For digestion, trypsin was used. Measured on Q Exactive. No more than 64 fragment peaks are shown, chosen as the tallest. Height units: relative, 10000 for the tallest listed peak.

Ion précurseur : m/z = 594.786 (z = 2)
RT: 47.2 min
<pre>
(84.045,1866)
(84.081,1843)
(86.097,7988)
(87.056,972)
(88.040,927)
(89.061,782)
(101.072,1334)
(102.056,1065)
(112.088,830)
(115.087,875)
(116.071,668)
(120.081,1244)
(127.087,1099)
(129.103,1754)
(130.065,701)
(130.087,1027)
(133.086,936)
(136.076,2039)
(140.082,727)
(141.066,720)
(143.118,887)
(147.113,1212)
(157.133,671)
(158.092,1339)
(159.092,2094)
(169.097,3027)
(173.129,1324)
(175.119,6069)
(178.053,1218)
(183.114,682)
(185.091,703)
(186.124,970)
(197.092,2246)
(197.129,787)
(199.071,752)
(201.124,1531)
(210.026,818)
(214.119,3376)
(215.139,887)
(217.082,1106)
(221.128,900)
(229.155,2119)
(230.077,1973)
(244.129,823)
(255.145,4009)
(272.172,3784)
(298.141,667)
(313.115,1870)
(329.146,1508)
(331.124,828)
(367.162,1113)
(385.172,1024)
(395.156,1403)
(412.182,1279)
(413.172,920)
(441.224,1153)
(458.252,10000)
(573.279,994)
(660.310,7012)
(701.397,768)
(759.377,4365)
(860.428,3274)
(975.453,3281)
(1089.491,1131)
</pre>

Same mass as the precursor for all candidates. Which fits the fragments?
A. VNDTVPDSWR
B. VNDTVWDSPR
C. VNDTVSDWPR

Result: C, VNDTVSDWPR.

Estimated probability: 99%
Annotation: 175.12 -> y1+, 272.17 -> y2+, 458.25 -> y3+, 573.28 -> y4+, 660.31 -> y5+, 759.38 -> y6+, 860.43 -> y7+, 975.45 -> y8+, 1089.49 -> y9+, 214.12 -> b2+, 329.15 -> b3+, 158.09 -> y1-NH3+, 255.15 -> y2-NH3+, 441.22 -> y3-NH3+, 197.09 -> b2-NH3+, 412.18 -> b4-H2O+, 186.12 -> a2+, 173.13 -> int(TV-CO), 183.11 -> int(TV-H2O), 199.07 -> int(DT-H2O), 201.12 -> int(TV), 217.08 -> int(DT), 230.08 -> int(ND), 313.12 -> int(NDT-H2O), 331.12 -> int(NDT), 87.06 -> immonium N, 88.04 -> immonium D, 112.09 -> immonium R-NH3, 159.09 -> immonium W